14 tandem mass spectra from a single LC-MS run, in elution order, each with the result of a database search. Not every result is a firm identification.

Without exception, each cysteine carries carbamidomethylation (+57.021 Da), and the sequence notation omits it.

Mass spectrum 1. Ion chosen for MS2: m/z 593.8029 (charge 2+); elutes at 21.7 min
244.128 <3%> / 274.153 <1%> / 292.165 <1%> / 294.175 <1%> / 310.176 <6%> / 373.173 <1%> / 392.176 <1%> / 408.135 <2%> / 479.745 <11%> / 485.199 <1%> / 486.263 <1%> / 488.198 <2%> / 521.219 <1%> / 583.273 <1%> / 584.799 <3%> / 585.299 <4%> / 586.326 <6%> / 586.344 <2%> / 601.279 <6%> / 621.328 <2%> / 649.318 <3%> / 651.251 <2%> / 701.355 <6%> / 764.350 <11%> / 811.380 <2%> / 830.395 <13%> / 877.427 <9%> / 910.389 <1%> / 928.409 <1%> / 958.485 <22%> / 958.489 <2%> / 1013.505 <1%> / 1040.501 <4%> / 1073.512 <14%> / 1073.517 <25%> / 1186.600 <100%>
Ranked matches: {"IDKEDYIYK": "99%"}
Peaks accounted for: 310.176 y2 | 586.326 y4 | 701.355 y5 | 830.395 y6 | 958.489 y7 | 479.745 y7^2 | 1073.517 y8 | 486.263 b4 | 601.279 b5 | 764.350 b6 | 877.427 b7 | 1040.501 b8 | 292.165 y2-H2O | 583.273 b5-H2O | 584.799 p-H2O^2 | 585.299 p-NH3^2 | 1186.600 p | 244.128 internal DK | 373.173 internal DKE | 488.198 internal DKED

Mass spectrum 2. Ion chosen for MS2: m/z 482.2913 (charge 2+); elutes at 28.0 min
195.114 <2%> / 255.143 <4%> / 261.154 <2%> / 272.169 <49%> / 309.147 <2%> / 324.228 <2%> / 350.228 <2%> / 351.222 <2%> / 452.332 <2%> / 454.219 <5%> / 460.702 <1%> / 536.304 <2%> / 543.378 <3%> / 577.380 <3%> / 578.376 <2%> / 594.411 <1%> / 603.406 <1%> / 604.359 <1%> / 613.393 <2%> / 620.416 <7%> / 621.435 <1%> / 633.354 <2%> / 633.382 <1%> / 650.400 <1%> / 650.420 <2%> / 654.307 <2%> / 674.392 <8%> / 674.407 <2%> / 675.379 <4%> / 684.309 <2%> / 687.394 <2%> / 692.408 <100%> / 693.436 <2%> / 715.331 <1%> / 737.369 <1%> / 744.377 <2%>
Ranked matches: {"RPLLPDPR": "65%"}
Peaks accounted for: 272.169 y2 | 577.380 b5 | 692.408 b6 | 255.143 y2-NH3 | 674.392 b6-H2O | 675.379 b6-NH3 | 324.228 internal PLL | 536.304 internal PLLPD

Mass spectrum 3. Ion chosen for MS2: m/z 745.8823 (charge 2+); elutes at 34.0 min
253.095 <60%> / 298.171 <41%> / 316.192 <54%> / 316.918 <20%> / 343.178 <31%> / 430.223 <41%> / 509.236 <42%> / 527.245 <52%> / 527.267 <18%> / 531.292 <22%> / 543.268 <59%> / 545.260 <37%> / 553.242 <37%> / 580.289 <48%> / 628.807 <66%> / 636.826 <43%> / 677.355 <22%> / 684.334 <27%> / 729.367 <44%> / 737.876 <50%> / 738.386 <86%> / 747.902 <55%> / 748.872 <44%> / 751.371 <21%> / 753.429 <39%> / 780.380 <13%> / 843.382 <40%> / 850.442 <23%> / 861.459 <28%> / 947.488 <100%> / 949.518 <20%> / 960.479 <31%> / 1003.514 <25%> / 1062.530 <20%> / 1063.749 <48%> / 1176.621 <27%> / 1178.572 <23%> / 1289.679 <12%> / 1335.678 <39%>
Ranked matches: {"TTLNNPVGYAQGQK": "90%"}
Peaks accounted for: 531.292 y5 | 751.371 y7 | 850.442 y8 | 947.488 y9 | 316.192 b3 | 430.223 b4 | 960.479 b9 | 298.171 b3-H2O | 527.245 b5-NH3 | 780.380 b8-NH3

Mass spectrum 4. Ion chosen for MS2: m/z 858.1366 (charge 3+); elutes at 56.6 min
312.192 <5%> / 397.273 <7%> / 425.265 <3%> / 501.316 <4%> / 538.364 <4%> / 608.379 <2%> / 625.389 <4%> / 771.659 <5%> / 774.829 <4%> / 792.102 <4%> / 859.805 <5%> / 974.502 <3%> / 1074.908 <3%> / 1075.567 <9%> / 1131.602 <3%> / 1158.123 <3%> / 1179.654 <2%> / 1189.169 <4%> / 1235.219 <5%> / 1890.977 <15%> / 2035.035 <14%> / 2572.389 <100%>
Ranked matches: {"TPLIISGPVPQGDRHEFNELKPK": "60%"}
Peaks accounted for: 1890.977 y16 | 974.502 y17^2 | 2035.035 y18 | 792.102 y21^3 | 312.192 b3 | 538.364 b5 | 625.389 b6 | 2572.389 p

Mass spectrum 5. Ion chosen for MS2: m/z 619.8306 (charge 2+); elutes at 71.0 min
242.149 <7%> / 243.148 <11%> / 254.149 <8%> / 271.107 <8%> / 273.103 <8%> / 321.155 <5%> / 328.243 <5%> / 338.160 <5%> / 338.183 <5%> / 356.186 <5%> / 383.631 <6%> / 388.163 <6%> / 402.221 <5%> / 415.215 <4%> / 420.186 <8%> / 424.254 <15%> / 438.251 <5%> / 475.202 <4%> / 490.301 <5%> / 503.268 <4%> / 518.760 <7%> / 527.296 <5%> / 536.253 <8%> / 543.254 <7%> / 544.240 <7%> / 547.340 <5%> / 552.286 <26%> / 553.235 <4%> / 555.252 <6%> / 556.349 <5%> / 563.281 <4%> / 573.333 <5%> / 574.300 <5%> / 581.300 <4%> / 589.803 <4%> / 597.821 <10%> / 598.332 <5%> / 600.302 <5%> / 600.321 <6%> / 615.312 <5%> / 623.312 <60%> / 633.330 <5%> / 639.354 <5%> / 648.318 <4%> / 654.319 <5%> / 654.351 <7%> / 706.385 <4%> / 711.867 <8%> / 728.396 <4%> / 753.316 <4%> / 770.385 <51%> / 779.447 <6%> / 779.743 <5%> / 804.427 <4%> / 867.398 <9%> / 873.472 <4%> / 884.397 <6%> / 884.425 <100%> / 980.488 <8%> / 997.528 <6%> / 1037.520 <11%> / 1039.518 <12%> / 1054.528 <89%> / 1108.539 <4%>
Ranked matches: {"AIGLNFADVYR": "99%"}
Peaks accounted for: 338.183 y2 | 552.286 y4 | 623.312 y5 | 770.385 y6 | 884.425 y7 | 997.528 y8 | 1054.528 y9 | 242.149 b3 | 321.155 y2-NH3 | 867.398 y7-NH3 | 980.488 y8-NH3 | 1037.520 y9-NH3 | 518.760 y9-H2O^2 | 598.332 b6-H2O

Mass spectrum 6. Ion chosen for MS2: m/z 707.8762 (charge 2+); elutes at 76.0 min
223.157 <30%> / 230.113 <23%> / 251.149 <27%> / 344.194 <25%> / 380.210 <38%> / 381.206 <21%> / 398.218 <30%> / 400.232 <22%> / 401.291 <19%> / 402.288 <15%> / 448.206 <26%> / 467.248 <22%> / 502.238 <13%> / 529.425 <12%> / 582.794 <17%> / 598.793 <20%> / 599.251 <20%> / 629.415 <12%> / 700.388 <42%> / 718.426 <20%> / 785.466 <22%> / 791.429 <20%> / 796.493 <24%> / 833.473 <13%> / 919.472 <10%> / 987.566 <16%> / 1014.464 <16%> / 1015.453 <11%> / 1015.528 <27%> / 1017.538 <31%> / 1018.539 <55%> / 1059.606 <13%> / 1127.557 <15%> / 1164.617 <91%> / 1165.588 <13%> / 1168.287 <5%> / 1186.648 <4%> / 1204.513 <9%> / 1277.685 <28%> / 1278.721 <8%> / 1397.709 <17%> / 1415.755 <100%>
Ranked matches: {"HIFPEGFADLLR": "99%"}
Peaks accounted for: 401.291 y3 | 791.429 y7 | 1017.538 y9 | 1164.617 y10 | 1277.685 y11 | 251.149 b2 | 398.218 b3 | 1014.464 b9 | 1127.557 b10 | 380.210 b3-H2O | 223.157 a2

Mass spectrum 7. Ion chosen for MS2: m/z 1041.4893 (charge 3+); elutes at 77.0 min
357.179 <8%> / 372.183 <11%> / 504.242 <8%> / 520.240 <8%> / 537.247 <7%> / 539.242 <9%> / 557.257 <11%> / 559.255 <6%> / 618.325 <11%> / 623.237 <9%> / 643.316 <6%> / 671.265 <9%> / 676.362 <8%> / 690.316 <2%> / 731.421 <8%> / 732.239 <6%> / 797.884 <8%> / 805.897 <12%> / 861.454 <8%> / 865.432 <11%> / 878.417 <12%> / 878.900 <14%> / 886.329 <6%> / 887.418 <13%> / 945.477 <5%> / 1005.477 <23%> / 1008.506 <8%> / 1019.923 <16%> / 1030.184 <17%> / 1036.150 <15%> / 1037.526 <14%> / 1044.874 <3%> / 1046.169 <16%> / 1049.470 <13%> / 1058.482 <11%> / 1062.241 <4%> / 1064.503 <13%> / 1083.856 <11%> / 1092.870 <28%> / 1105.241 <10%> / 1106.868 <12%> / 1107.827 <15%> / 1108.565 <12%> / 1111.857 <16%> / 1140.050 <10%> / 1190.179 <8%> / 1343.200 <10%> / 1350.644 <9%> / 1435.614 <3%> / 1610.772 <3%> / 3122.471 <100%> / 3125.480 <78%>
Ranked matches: {"EQVEAMGVHVGCVITYPDEFMILNENK": "90%"}
Peaks accounted for: 504.242 y4 | 861.454 y7 | 1140.050 y19^2 | 357.179 b3 | 557.257 b5 | 1610.772 b15 | 805.897 b15^2 | 887.418 b16^2 | 372.183 y3-H2O | 539.242 b5-H2O | 671.265 b6-NH3 | 690.316 b13-NH3^2 | 878.417 b16-H2O^2 | 878.900 b16-NH3^2 | 1049.470 b19-NH3^2 | 3122.471 p

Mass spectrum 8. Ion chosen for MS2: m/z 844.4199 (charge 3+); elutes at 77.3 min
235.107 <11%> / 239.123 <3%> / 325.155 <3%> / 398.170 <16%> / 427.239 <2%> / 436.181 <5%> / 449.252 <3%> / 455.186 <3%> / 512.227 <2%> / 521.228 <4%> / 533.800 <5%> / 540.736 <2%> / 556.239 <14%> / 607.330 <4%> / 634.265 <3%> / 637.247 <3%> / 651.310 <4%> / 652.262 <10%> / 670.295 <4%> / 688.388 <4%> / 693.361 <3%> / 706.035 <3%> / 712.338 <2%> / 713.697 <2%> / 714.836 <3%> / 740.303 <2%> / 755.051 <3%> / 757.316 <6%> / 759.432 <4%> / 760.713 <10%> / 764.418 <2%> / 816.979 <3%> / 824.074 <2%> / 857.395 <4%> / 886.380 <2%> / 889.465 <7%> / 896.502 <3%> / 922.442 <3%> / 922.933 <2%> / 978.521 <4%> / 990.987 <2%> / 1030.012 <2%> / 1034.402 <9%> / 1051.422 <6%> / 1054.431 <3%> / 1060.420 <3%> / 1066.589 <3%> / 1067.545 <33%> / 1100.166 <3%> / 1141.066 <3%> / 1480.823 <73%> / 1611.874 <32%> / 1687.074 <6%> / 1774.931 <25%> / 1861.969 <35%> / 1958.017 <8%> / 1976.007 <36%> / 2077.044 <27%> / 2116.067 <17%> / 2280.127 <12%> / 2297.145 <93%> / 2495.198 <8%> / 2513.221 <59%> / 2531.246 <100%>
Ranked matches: {"SFYGTNSYMPGLFGLHAAETVIR": "99%"}
Peaks accounted for: 688.388 y6 | 759.432 y7 | 896.502 y8 | 1066.589 y10 | 533.800 y10^2 | 607.330 y11^2 | 1480.823 y14 | 1611.874 y15 | 1774.931 y16 | 1861.969 y17 | 1976.007 y18 | 2077.044 y19 | 1067.545 y20^2 | 2297.145 y21 | 235.107 b2 | 398.170 b3 | 455.186 b4 | 556.239 b5 | 670.295 b6 | 757.316 b7 | 1051.422 b9 | 922.442 b17^2 | 1958.017 y18-H2O | 1030.012 y19-H2O^2 | 2116.067 y20-H2O | 2280.127 y21-NH3 | 652.262 b6-H2O | 740.303 b7-NH3 | 1034.402 b9-NH3 | 2531.246 p | 436.181 internal YGTN

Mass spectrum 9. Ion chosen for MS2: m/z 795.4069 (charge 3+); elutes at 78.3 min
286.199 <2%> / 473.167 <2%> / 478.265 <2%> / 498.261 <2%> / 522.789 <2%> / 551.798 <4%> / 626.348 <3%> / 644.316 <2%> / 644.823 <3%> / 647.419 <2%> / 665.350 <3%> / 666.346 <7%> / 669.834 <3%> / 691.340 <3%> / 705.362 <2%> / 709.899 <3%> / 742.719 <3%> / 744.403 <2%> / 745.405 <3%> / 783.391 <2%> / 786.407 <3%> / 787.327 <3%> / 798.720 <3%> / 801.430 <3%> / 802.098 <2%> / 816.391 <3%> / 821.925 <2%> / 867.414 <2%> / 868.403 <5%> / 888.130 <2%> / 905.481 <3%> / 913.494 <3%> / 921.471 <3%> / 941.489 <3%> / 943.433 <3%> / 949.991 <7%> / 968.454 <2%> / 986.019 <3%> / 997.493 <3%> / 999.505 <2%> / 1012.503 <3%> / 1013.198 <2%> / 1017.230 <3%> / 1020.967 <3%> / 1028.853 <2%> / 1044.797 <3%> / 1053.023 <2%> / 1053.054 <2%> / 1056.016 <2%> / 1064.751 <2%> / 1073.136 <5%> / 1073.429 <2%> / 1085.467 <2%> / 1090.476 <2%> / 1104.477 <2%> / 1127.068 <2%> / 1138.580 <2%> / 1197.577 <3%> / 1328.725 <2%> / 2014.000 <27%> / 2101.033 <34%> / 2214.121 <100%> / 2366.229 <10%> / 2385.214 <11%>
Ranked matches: {"AVLSDGSLAVFKDLTSDEFIEK": "90%"}
Peaks accounted for: 665.350 y5 | 867.414 y7 | 968.454 y8 | 921.471 y16^2 | 949.991 y17^2 | 2014.000 y18 | 2101.033 y19 | 2214.121 y20 | 913.494 b10 | 941.489 y17-NH3^2

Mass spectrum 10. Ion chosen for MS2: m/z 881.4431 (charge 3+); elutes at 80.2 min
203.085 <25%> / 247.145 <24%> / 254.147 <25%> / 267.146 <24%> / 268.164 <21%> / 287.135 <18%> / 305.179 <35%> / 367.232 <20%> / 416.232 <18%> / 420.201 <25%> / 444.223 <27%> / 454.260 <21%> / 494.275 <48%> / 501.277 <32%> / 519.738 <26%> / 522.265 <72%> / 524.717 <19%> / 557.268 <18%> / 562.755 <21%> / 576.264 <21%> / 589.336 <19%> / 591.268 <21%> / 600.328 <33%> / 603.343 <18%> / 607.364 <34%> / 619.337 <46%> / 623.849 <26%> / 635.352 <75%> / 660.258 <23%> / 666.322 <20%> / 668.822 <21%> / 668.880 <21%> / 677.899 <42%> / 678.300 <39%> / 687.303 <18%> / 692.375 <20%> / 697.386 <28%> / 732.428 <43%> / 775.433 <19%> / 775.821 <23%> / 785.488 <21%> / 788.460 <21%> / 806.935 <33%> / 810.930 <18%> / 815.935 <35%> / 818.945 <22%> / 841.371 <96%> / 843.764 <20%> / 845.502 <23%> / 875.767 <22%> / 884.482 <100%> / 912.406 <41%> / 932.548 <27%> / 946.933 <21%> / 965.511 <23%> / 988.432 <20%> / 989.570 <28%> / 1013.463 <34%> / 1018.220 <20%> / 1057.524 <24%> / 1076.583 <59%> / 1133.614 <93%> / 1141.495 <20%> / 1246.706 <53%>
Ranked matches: {"MAALGLTLQTVGLTMQTAYSGNTDGK": "90%"}
Peaks accounted for: 420.201 y4 | 591.268 y6 | 678.300 y7 | 841.371 y8 | 912.406 y9 | 1013.463 y10 | 1141.495 y11 | 687.303 y13^2 | 203.085 b2 | 444.223 b5 | 287.135 y6-H2O^2 | 562.755 y11-NH3^2 | 416.232 a5 | 875.767 p-NH3^3

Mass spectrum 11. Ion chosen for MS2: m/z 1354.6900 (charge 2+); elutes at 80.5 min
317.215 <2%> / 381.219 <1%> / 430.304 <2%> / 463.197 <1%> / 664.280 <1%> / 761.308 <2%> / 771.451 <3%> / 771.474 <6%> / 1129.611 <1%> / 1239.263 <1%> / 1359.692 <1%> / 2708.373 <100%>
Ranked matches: {"YSSNPNNIQSVNSNSFAIPMILGIK": "60%"}
Peaks accounted for: 317.215 y3 | 430.304 y4 | 771.474 y7 | 2708.373 p

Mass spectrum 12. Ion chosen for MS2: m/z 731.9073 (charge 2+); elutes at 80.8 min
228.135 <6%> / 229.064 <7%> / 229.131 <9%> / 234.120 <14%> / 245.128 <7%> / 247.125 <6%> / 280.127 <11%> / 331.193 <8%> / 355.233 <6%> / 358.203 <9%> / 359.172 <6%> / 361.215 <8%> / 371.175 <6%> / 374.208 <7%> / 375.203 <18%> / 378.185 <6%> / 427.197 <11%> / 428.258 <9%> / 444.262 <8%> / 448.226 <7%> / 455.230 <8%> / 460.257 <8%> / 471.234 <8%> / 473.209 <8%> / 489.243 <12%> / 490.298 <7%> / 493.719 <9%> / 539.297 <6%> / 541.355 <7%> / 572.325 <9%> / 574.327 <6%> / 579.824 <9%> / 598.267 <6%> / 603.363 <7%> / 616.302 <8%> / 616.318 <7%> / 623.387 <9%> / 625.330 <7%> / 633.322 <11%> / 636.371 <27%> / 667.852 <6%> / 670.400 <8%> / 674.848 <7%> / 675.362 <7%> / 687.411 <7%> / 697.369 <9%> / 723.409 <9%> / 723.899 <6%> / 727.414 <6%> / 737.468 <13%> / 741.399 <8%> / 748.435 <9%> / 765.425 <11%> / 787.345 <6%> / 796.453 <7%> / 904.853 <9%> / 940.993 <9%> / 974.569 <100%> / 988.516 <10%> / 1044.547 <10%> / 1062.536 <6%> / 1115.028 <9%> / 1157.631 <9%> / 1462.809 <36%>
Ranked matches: {"INFNPLQLFQTK": "90%"}
Peaks accounted for: 636.371 y5 | 974.569 y8 | 675.362 y11^2 | 228.135 b2 | 375.203 b3 | 489.243 b4 | 358.203 y3-H2O | 374.208 y6-NH3^2 | 471.234 b4-H2O | 1462.809 p | 355.233 internal LQL | 359.172 internal FNP | 727.414 internal PLQLFQ

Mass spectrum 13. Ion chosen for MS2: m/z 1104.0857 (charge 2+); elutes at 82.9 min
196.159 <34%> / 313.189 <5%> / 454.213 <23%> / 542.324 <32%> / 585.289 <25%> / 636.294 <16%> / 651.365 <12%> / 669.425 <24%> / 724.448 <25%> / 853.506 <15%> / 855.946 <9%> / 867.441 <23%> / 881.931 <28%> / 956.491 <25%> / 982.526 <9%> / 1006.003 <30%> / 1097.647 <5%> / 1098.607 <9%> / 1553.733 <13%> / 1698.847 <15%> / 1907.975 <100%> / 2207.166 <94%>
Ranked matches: {"SLVPITLELMENDTYELVK": "90%"}
Peaks accounted for: 651.365 y5 | 867.441 y7 | 1907.975 y16 | 724.448 b7 | 853.506 b8 | 1097.647 b10

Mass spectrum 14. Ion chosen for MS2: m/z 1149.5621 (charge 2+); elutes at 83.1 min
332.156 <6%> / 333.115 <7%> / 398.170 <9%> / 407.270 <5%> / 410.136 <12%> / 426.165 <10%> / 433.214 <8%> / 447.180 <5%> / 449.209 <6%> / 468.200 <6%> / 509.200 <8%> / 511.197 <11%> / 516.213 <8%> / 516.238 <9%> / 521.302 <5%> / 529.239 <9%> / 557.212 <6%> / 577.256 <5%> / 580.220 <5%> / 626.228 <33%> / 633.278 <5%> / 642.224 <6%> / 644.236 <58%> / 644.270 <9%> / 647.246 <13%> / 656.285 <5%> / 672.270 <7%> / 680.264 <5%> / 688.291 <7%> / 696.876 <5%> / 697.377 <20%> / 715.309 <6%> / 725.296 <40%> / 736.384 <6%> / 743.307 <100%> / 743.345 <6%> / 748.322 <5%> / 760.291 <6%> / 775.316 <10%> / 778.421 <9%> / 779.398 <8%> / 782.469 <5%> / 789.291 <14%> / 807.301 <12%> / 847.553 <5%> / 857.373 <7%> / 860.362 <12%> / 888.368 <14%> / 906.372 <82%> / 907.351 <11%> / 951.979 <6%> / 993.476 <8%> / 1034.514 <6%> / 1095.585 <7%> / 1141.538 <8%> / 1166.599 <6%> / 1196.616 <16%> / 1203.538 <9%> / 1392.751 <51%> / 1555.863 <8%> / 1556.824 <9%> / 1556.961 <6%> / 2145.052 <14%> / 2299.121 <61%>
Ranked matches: {"SFYMDVYPVTNAEFLNFIK": "90%"}
Peaks accounted for: 407.270 y3 | 521.302 y4 | 1095.585 y9 | 1196.616 y10 | 1392.751 y12 | 696.876 y12^2 | 778.421 y13^2 | 398.170 b3 | 644.236 b5 | 743.307 b6 | 906.372 b7 | 1203.538 b10 | 511.197 b4-H2O | 626.228 b5-H2O | 725.296 b6-H2O | 888.368 b7-H2O | 715.309 a6 | 410.136 internal YMD

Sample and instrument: The sample material stems from Flavobacterium johnsoniae. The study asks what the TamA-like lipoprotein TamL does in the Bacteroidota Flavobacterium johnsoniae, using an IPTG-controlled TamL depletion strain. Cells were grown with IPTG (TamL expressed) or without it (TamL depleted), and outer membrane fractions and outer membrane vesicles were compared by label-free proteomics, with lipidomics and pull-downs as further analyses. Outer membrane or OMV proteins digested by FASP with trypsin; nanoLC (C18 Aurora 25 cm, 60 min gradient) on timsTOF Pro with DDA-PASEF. The sample: medium: CYE medium. The protease used was trypsin. Tandem mass spectra were obtained on timsTOF Pro.